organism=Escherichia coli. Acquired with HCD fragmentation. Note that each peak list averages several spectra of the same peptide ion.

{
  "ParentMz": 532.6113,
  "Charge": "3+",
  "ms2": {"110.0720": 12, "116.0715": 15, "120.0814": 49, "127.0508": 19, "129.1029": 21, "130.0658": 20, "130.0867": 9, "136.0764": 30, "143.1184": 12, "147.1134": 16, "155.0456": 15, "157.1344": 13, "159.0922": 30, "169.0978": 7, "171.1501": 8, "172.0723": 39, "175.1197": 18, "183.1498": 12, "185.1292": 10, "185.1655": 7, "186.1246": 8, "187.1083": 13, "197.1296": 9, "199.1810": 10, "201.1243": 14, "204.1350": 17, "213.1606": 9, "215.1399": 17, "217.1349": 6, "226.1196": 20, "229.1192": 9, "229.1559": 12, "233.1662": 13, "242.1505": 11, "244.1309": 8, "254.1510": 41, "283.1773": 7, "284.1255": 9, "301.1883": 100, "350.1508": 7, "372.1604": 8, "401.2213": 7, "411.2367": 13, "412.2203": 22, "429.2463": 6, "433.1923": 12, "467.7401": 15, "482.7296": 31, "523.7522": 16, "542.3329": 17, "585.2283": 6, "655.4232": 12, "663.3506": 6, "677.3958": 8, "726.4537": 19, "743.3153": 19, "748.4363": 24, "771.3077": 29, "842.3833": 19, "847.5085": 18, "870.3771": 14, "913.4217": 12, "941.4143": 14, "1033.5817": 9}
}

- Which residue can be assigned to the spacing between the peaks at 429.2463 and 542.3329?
  That is a gap of 113.0866, so it matches leucine or isoleucine (L/I) (residue mass 113.0841).

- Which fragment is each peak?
  y1-18 129.1029; y1-17 130.0867; imm. Y 136.0764; y1 147.1134; b2-17 155.0456; imm. W 159.0922; b2 172.0723; y2-18 186.1246; y2-17 187.1083; y2 204.1350; y3-18 283.1773; y3 301.1883; y4-18 411.2367; y4-17 412.2203; y4 429.2463; y5 542.3329; b5 585.2283; y6 655.4232; y11^2+ 663.3506; y7 726.4537; a6 743.3153; b6 771.3077; a7 842.3833; b7 870.3771; a8 913.4217; b8 941.4143

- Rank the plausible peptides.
  GNVEYWVALIQPGK plus a sodium ion in place of a proton (+21.982 Da), site not determined [very strong, 99%]

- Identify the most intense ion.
  The annotation at m/z 301.1883 is y3, which stands for the last 3 residues (PGK), charge 1+.

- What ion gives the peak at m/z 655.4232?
  That's y6 at m/z 655.4232, in other words the last 6 residues (LIQPGK), charge 1+.

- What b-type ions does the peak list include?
  b2, b5, b6, b7 and b8.

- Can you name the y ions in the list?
  y1, y2, y3, y4, y5, y6, y7 and y11.